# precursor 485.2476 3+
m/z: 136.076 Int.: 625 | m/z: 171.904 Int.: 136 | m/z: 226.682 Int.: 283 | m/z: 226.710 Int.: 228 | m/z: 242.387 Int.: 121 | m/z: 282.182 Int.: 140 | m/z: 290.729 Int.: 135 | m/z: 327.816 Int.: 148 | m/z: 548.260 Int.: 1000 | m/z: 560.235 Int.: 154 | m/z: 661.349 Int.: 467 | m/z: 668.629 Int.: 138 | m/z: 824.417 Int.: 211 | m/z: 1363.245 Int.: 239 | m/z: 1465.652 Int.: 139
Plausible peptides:
1. LSVMAQYLC[Carbamidomethyl]NVR | 0.90
Modified residues: carbamidomethylation on C9 | Calculated monoisotopic mass: 1452.7217 Da | Cleavages seen: 3 of 11 | Organism: Homo sapiens | Order taken from the database: L1-Q6, C9-R12
What each peak is: 548.260 is y4; 661.349 is y5 +L; 824.417 is y6 +Y; 282.182 is b3-H2O; 136.076 is Y immonium

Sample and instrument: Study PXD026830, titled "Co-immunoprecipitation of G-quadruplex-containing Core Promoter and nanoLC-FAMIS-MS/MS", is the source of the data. Biological source: Homo sapiens. Experimental condition: strain: HEK293T; material: nuclear extract; extract: pull-down with biotinylated G4-containing core promoter DNA; treatment: vehicle (DMSO). The digesting enzyme was trypsin. The peptide ions were fragmented by HCD; the mass spectrometer was Orbitrap Exploris 480.